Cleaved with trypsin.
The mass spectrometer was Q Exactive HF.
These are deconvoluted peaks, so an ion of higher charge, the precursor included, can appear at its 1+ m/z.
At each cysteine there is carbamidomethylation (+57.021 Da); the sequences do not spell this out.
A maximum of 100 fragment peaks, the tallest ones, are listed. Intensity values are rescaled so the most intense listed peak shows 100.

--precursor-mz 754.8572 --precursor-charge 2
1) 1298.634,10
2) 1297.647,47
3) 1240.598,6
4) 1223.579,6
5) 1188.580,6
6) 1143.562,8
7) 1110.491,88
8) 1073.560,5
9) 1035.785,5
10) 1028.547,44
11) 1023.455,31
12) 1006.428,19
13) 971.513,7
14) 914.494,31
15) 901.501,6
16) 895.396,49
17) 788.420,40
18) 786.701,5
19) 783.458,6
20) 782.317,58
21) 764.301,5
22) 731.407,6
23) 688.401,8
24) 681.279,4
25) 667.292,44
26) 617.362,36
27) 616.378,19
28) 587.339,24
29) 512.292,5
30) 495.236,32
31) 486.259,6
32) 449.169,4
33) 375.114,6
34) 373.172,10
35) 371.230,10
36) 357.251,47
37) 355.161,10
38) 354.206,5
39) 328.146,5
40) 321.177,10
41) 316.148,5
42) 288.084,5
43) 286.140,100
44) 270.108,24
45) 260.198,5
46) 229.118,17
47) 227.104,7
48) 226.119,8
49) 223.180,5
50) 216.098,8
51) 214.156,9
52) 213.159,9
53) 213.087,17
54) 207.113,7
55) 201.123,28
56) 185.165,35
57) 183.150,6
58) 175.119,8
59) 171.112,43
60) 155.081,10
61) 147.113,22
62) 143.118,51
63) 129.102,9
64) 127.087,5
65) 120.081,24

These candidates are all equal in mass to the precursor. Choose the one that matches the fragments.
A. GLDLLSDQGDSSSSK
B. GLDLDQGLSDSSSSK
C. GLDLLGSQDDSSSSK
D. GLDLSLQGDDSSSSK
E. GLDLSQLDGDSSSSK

The answer is E, GLDLSQLDGDSSSSK.

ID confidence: 0.99
Peak identities: 129.102 is y1-H2O | 143.118 is a2 | 147.113 is y1 | 171.112 is b2 | 201.123 is int LS | 216.098 is int SQ | 229.118 is int LD | 286.140 is b3 | 288.084 is int DGD | 316.148 is int DLS | 321.177 is y3 | 375.114 is int DGDS | 486.259 is b5 | 495.236 is y5 | 667.292 is y7 | 764.301 is y8-H2O | 782.317 is y8 | 895.396 is y9 | 1006.428 is y10-NH3 | 1023.455 is y10 | 1110.491 is y11 | 1223.579 is y12